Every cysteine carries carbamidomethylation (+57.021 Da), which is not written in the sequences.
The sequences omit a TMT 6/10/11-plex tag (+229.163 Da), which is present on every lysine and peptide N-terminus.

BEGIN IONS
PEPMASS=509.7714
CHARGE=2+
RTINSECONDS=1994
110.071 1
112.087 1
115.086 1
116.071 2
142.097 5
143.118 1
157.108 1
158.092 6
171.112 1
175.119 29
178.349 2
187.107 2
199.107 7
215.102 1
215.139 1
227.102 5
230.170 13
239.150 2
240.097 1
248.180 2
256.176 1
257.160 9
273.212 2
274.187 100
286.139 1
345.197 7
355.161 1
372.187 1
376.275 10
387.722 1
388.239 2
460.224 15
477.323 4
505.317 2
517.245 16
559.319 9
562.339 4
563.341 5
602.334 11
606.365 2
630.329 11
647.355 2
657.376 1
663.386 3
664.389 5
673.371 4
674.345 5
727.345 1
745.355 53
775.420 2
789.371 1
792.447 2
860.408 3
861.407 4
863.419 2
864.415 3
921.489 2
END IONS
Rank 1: DDGIDVR
Assignment confidence: more likely than not, 70%
Alternative assignments: DDGLDVR, less likely, 25%
Measured neutral mass: 1017.528 Da
Annotated peaks, assuming the first: 274.187 -> y2, 745.355 -> b5, 175.119 -> y1, 517.245 -> b3, 460.224 -> b2, 230.170 -> cleaved tag, 602.334 -> a4, 630.329 -> b4, 257.160 -> y2-NH3, 559.319 -> y5, 345.197 -> b1, 158.092 -> y1-NH3, 674.345 -> y6, 187.107 -> int DV-CO, 286.139 -> int DGI, 372.187 -> y3-NH3, 112.087 -> imm R-NH3, 171.112 -> int GI, 256.176 -> y2-H2O, 727.345 -> b5-H2O, 215.102 -> int DV, 143.118 -> int GI-CO, 157.108 -> y1-H2O

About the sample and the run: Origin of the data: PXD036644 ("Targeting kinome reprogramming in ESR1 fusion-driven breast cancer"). Organisms in this study: Homo sapiens and Mus musculus. Recorded for this sample: material: patient-derived xenograft tumor; clinical group: ER-positive breast cancer; fraction: 04. The digest was prepared with trypsin. The measurements used LTQ Orbitrap as the mass spectrometer and HCD for fragmentation.